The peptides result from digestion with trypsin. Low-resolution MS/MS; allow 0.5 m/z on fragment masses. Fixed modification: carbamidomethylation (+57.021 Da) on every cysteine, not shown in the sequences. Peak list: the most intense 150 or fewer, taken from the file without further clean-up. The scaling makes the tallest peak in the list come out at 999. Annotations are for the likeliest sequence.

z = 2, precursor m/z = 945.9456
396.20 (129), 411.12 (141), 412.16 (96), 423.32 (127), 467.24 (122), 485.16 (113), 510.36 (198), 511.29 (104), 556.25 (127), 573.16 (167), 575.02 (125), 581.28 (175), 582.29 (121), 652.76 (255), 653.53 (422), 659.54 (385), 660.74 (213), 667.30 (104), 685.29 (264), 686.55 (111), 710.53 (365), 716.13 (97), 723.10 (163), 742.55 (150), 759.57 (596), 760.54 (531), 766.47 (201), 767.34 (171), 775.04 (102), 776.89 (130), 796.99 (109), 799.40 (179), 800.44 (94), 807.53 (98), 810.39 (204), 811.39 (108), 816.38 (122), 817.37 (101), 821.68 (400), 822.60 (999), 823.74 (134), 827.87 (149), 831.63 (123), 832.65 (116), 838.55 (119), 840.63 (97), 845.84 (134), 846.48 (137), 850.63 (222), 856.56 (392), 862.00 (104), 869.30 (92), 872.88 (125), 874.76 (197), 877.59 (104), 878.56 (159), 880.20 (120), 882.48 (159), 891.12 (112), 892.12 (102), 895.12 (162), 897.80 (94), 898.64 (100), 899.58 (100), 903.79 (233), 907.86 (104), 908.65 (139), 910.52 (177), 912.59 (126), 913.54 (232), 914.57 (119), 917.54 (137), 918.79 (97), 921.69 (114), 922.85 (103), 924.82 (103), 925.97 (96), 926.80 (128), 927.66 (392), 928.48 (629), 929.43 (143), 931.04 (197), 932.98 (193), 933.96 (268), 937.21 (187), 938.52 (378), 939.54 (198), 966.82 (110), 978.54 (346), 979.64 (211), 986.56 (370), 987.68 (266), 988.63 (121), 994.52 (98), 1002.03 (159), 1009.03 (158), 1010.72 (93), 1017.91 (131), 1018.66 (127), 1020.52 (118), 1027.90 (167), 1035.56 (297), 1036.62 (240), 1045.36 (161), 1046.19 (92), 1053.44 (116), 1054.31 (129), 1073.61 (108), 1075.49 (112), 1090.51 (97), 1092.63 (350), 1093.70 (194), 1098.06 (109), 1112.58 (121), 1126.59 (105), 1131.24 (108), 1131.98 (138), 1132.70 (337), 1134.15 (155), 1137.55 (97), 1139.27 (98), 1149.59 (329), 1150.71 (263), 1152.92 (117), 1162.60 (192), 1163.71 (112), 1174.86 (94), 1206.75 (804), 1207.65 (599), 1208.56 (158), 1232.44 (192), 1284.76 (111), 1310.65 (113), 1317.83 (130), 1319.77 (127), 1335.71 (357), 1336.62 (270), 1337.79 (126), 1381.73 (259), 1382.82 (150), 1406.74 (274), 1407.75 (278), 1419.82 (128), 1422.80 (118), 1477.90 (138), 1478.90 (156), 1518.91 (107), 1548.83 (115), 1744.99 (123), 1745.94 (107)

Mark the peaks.
423.32 y3 +YLK
510.36 y4 +S
766.47 y8
978.54 y10 +PD
1035.56 y11 +G
1092.63 y12 +G
1149.59 y13 +G
1206.75 y14 +G
1335.71 y15 +E
1406.74 y16 +A
1477.90 y17 +A
1548.83 y18 +A
742.55 b9
799.40 b10 +G
856.56 b11 +G
913.54 b12 +G
1310.65 b17
1381.73 b18 +A
396.20 b5-H2O
467.24 b6-H2O
667.30 b8-H2O
937.21 parent-H2O++
800.44 b10 isotope
914.57 b12 isotope
979.64 y10 isotope
1036.62 y11 isotope
1093.70 y12 isotope
1150.71 y13 isotope
1207.65 y14 isotope
1336.62 y15 isotope
1382.82 b18 isotope
1407.75 y16 isotope
1478.90 y17 isotope

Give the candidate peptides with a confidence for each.
EAAAAAAEGGGGPDGGAASYLK (confidence 99%)

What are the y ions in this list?
y3, y4, y8, y10, y11, y12, y13, y14, y15, y16, y17 and y18.

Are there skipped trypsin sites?
No missed cleavages.

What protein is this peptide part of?
DAAF9 N-terminal domain-containing protein (CHLRE_11g467556v5, A0A2K3D7A4), residues 845 to 866.